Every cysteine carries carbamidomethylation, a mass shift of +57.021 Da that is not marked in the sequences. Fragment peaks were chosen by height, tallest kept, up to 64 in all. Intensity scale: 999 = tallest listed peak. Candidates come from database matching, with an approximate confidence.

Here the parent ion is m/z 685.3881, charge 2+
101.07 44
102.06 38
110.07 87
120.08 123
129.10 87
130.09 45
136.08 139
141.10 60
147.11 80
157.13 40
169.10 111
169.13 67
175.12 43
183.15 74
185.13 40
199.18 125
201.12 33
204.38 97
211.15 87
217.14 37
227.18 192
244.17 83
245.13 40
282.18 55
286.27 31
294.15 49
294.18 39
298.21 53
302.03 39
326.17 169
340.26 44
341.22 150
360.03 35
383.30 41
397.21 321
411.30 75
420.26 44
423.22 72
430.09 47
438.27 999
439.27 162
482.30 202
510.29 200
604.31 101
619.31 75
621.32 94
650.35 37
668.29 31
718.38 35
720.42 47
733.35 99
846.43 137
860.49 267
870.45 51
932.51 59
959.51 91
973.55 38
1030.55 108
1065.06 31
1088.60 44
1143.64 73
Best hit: APLDIPIPDPPPK
Match confidence: 98%
Mods: none | Molecular formula: C65H104N14O18 | Share of listed intensity explained: 55% | Backbone bonds with an ion: 9 of 12 | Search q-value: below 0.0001 | From protein: Proteasome activator complex subunit 2 (PSME2, Q9UL46) | Order not shown by the fragments: A1-P2, P6-I7, P8-D9
Fragment annotation:
101.07 44 none
102.06 38 none
110.07 87 none
120.08 123 none
129.10 87 y1-H2O
130.09 45 y1-NH3
136.08 139 none
141.10 60 a2
147.11 80 y1
157.13 40 none
169.10 111 b2
169.13 67 none
175.12 43 none
183.15 74 internal PL-CO
185.13 40 none
199.18 125 none
201.12 33 none
204.38 97 none
211.15 87 internal PL
217.14 37 none
227.18 192 none
244.17 83 y2
245.13 40 none
282.18 55 b3
286.27 31 none
294.15 49 none
294.18 39 none
298.21 53 none
302.03 39 none
326.17 169 internal PLD
340.26 44 none
341.22 150 y3
360.03 35 none
383.30 41 none
397.21 321 b4
411.30 75 none
420.26 44 y4-H2O
423.22 72 internal PIPD
430.09 47 none
438.27 999 y4
439.27 162 none
482.30 202 a5
510.29 200 b5
604.31 101 none
619.31 75 none
621.32 94 none
650.35 37 y6
668.29 31 none
718.38 35 none
720.42 47 b7
733.35 99 none
846.43 137 none
860.49 267 y8
870.45 51 none
932.51 59 b9
959.51 91 none
973.55 38 none
1030.55 108 none
1065.06 31 none
1088.60 44 y10
1143.64 73 none
Probable second peptide in the scan: LLIALLESNQQK, 2+, precursor 685.41. Ions: b2 227.18, b3 340.26, y5 604.31, y6 733.35, y7 846.43, y8 959.51, y9 1030.55, y10 1143.64

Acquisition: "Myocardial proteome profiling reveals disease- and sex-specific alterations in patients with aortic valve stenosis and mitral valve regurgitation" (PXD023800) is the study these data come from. Sample from Homo sapiens. Sample details: run type: pooled QC; method: Q Exactive HF-X, label-free data-dependent acquisition, unfractionated. Proteins were proteolysed with trypsin. Fragmentation was done with HCD.